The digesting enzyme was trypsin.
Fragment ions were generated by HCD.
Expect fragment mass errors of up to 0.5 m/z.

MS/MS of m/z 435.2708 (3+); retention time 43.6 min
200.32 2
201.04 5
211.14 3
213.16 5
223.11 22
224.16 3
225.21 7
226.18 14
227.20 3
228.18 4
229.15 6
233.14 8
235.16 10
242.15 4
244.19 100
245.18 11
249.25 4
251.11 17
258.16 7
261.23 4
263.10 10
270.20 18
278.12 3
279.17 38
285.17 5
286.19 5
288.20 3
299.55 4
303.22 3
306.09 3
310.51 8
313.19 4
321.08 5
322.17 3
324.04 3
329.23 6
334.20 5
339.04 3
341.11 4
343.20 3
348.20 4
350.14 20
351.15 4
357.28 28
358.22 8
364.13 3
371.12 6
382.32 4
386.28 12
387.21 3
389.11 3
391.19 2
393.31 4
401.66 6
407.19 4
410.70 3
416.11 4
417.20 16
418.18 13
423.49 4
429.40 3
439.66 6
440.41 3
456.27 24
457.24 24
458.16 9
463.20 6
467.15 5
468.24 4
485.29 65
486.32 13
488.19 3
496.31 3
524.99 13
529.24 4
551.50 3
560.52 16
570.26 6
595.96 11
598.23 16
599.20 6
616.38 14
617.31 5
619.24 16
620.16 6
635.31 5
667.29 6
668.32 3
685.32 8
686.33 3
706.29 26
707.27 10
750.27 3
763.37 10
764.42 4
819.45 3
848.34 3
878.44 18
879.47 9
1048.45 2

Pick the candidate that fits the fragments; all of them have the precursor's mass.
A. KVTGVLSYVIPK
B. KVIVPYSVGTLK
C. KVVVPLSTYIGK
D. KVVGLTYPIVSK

Answer: A
For the b and y ions, the match counts are 18 for A, 5 for B, 6 for C and 7 for D.

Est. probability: 0.99
Peak labels:
| m/z | ion |
|---|---|
| 244.19 | y2 |
| 357.28 | y3 |
| 456.27 | y4 |
| 619.24 | y5 |
| 706.29 | y6 |
| 819.45 | y7 |
| 228.18 | b2 |
| 329.23 | b3 |
| 386.28 | b4 |
| 485.29 | b5 |
| 598.23 | b6 |
| 685.32 | b7 |
| 226.18 | y2-18 |
| 457.24 | a5 |
| 358.22 | y3 M+1 |
| 387.21 | b4 M+1 |
| 486.32 | b5 M+1 |
| 599.20 | b6 M+1 |
| 620.16 | y5 M+1 |
| 686.33 | b7 M+1 |
| 707.27 | y6 M+1 |